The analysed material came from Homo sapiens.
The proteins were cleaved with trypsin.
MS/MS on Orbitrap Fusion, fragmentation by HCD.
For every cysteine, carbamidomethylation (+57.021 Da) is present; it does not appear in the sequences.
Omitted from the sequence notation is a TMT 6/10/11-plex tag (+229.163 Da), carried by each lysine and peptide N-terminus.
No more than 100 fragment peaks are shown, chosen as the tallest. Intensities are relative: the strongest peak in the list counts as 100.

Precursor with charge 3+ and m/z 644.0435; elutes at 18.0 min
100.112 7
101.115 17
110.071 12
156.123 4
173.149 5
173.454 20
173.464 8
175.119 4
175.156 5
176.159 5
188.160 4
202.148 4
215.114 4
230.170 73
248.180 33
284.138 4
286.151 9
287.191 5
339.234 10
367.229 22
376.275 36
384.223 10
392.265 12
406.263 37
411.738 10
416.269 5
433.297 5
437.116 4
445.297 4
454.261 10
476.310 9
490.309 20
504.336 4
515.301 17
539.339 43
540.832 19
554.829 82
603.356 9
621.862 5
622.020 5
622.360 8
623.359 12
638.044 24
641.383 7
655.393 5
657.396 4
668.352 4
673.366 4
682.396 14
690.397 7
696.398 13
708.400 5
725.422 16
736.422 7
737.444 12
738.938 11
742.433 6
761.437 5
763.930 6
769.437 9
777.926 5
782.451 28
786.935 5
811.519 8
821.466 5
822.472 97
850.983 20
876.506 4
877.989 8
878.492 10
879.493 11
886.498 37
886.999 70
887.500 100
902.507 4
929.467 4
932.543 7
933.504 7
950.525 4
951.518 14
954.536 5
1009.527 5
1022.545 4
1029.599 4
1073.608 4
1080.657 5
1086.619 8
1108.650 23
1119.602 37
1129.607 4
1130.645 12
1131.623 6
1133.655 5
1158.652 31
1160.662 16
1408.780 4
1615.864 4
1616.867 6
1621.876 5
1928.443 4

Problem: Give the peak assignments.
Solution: H immonium = 110.07, whole tag = 230.17, internal PW = 284.14, a1 = 339.23, b1 = 367.23, y1 = 376.28, b3²⁺ = 406.26, y4²⁺ = 411.74, internal SK = 445.30, b2 = 454.26, b5²⁺ = 490.31, y2 = 539.34, b6²⁺ = 554.83, b7²⁺ = 603.36, prec-H2O³⁺ = 638.04, internal KPAE = 655.39, b8²⁺ = 696.40, y3 = 725.42, y8²⁺ = 738.94, b9²⁺ = 777.93, y9²⁺ = 782.45, b3 = 811.52, y4 = 822.47, y5-H2O = 933.50, y5 = 951.52, y6 = 1022.55, a6 = 1080.66, b6 = 1108.65, y7 = 1119.60

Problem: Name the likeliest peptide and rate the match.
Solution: HSKPAEPWYK 99%

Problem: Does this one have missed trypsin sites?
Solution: None.